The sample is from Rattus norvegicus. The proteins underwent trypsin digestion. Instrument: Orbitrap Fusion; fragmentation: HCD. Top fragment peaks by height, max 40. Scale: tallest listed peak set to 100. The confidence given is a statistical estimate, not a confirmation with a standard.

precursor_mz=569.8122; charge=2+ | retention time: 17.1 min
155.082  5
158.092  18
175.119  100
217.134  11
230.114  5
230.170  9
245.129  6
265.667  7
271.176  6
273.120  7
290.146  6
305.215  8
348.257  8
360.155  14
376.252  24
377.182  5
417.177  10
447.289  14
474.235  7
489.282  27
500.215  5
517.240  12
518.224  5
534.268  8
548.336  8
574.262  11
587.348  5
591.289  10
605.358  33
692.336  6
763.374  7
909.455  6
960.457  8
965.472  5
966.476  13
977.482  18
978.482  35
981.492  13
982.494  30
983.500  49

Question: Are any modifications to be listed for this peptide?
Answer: Yes. Reportable: a TMTpro tag on the N-terminus.

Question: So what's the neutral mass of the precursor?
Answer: Evaluating 2 × (m/z − 1.00728) gives 1137.610 Da.

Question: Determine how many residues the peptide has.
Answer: The peptide is 8 residues long.

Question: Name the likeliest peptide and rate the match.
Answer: [+304.2071]-AATGPFDR - 99%

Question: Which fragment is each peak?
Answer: int GP at 155.082; y1-NH3 at 158.092; y1 at 175.119; int PF-CO at 217.134; int ATG at 230.114; int PF at 245.129; y2-NH3 at 273.120; y2 at 290.146; cleaved tag at 305.215; a1 at 348.257; int PFD at 360.155; b1 at 376.252; int GPFD at 417.177; b2 at 447.289; y4-NH3 at 517.240; y4 at 534.268; b3 at 548.336; y5-NH3 at 574.262; b4-H2O at 587.348; y5 at 591.289; b4 at 605.358; y6 at 692.336; y7 at 763.374

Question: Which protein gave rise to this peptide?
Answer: Tropomodulin-2 (Tmod2, P70566), residues 59 to 66.

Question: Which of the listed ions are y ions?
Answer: y1, y2, y4, y5, y6 and y7.

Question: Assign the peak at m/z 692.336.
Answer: What appears at m/z 692.336 is y6, namely the last 6 residues (TGPFDR), charge 1+.